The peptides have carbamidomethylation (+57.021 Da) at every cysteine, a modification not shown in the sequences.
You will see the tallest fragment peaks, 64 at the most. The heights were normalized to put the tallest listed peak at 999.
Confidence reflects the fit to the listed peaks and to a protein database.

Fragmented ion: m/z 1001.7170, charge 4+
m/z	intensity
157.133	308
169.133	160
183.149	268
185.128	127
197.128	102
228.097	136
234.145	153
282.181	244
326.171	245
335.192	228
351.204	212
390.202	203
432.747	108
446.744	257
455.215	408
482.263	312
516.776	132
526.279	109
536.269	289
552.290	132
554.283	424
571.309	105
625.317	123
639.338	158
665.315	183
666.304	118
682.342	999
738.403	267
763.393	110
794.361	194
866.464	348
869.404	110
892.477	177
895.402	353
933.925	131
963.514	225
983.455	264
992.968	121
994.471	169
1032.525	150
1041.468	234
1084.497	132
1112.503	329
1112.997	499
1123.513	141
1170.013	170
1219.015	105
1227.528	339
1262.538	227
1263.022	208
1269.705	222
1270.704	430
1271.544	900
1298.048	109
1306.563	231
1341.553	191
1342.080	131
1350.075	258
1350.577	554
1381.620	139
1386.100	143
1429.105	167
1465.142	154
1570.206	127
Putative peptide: ALPVEEVQPLASASASNDGSDVENNKEQ[Deamidated]EVTEESNTSK - toss-up, 45% or ALPVEEVQPLASASASNDGSDVENN[Deamidated]KEQEVTEESNTSK - long shot, 25% or ALPVEEVQPLASASASNDGSDVEN[Deamidated]NKEQEVTEESNTSK - long shot, 25%
Observed mass: 4002.839 Da
Peak annotations for the leading candidate: 234.145 is y2, 335.192 is y3, 536.269 is y5, 665.315 is y6, 794.361 is y7, 895.402 is y8, 994.471 is y9, 1123.513 is y10, 1381.620 is y12, 869.404 is y15(2+), 933.925 is y16(2+), 983.455 is y17(2+), 1084.497 is y19(2+), 1112.997 is y20(2+), 1227.528 is y22(2+), 1306.563 is y24(2+), 1350.075 is y25(2+), 1429.105 is y27(2+), 185.128 is b2, 282.181 is b3, 639.338 is b6, 738.403 is b7, 866.464 is b8, 963.514 is b9, 1219.015 is y22-NH3(2+), 1262.538 is y23-NH3(2+), 1298.048 is y24-NH3(2+), 1341.553 is y25-NH3(2+), 157.133 is a2, 169.133 is internal PV-CO, 197.128 is internal PV, 326.171 is internal PVE, 455.215 is internal PVEE, 554.283 is internal PVEEV, 682.342 is internal PVEEVQ, 1350.577 is y25(2+) M+1

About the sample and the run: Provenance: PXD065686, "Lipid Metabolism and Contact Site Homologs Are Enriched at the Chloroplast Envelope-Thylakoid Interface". Organism of origin: Lathyrus oleraceus. The sample: material: chloroplast membrane fraction; extract: sucrose gradient membrane fraction, in-gel tryptic digest. The protease used was trypsin. The instrument in this experiment was Orbitrap Eclipse.